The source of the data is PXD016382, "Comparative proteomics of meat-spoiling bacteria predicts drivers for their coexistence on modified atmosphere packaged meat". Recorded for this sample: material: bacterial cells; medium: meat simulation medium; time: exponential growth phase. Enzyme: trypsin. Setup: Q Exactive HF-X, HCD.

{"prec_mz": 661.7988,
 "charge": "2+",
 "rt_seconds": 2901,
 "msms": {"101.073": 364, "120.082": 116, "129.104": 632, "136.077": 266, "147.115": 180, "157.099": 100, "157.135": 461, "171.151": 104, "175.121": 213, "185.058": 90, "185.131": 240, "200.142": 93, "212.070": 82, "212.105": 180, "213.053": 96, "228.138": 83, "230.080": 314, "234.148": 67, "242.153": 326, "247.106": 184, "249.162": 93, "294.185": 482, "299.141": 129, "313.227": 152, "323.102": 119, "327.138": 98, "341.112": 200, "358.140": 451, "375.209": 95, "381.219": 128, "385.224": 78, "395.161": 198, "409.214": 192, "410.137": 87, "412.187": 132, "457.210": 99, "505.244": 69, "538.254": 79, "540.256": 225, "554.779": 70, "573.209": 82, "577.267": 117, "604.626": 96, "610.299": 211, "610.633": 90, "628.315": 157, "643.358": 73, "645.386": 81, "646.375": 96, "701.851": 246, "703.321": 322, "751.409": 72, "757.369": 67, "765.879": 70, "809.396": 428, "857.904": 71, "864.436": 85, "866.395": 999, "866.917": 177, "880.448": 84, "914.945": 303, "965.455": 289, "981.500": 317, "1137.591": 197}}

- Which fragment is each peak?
  147.12 [y1+], 294.19 [y2+], 409.21 [y3+], 540.26 [y4+], 703.32 [y5+], 965.46 [y7+], 230.08 [b2+], 358.14 [b3+], 457.21 [b4+], 129.10 [y1-H2O+], 538.25 [y8-H2O++], 212.07 [b2-H2O+], 213.05 [b2-NH3+], 341.11 [b3-NH3+], 505.24 [internal-NQVY], 573.21 [internal-YYMD], 101.07 [imm(Q)], 120.08 [imm(F)], 136.08 [imm(Y)]

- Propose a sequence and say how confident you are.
  DNQVYYMDFK, probability 99%
Likely also present: ALGVTEEQIFSK (2+), giving 185.13 [b2+], 234.15 [y2+], 242.15 [b3+], 381.22 [y3+], 751.41 [y6+], 880.45 [y7+], 981.50 [y8+], 1137.59 [y10+]